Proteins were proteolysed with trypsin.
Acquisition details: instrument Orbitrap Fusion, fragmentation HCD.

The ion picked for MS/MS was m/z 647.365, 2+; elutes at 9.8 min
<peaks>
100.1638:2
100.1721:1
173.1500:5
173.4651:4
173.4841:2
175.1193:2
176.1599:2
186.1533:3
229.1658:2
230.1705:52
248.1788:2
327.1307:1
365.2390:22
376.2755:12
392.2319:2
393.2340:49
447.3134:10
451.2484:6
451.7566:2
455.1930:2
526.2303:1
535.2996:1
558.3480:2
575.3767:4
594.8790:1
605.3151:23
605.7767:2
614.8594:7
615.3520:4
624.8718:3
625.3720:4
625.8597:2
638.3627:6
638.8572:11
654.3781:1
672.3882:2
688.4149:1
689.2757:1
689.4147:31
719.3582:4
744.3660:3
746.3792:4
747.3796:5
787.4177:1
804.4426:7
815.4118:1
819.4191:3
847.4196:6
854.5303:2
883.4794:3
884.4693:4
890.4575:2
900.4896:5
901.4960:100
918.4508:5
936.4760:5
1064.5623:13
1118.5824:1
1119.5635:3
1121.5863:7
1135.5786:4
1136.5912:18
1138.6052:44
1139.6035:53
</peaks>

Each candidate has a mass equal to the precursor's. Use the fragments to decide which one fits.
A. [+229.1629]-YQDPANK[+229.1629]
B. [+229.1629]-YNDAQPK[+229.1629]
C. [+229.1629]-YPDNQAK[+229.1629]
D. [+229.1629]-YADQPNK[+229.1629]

C
For the b and y ions, the match counts are 5 for A, 5 for B, 12 for C and 5 for D.

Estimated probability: 0.99
Annotated peaks: 376.2755 = y1 | 447.3134 = y2 | 575.3767 = y3 | 689.4147 = y4 | 804.4426 = y5 | 901.4960 = y6 | 451.2484 = y6++ | 393.2340 = b1 | 605.3151 = b3 | 719.3582 = b4 | 847.4196 = b5 | 918.4508 = b6 | 558.3480 = y3-NH3 | 672.3882 = y4-NH3 | 787.4177 = y5-NH3 | 883.4794 = y6-H2O | 884.4693 = y6-NH3 | 365.2390 = a1 | 819.4191 = a5 | 890.4575 = a6 | 638.3627 = precursor-H2O++ | 638.8572 = precursor-NH3++ | 327.1307 = int. PDN | 526.2303 = int. PDNQA | 230.1705 = tag ion